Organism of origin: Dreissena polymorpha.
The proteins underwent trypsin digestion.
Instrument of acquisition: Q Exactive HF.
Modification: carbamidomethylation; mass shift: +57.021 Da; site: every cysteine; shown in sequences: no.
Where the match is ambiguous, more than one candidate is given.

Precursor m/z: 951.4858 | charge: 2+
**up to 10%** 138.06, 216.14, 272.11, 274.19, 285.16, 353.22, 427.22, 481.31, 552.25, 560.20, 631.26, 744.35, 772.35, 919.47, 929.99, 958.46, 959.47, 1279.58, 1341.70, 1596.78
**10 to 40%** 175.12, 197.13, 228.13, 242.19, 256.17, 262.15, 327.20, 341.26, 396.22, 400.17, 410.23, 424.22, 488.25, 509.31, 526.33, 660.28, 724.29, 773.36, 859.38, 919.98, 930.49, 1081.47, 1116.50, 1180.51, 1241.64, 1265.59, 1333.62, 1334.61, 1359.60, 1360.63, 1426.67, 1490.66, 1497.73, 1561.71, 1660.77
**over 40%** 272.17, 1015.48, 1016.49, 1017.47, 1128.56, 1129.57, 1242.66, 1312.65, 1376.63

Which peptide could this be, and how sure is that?
IKVANPVVELDGDEM[+15.9949]TR
Assignment confidence: very high
Alternatives: n/a

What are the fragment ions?
y(1): 175.12
b(2): 242.19
int(VAN): 285.16
b(3): 341.26
y(4)-CH4SO: 488.25
b(5)-NH3: 509.31
b(5): 526.33
y(4): 552.25
y(6): 724.29
y(14)-H2O(2+): 772.35
y(9): 1081.47
y(10): 1180.51
y(11): 1279.58
y(12)-NH3: 1359.60
y(12): 1376.63
y(13)-CH4SO: 1426.67
y(13): 1490.66
y(14): 1561.71
y(15)-CH4SO: 1596.78
y(15): 1660.77

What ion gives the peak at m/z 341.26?
The ion b(3) accounts for m/z 341.26: the first 3 residues (IKV), charge 1+.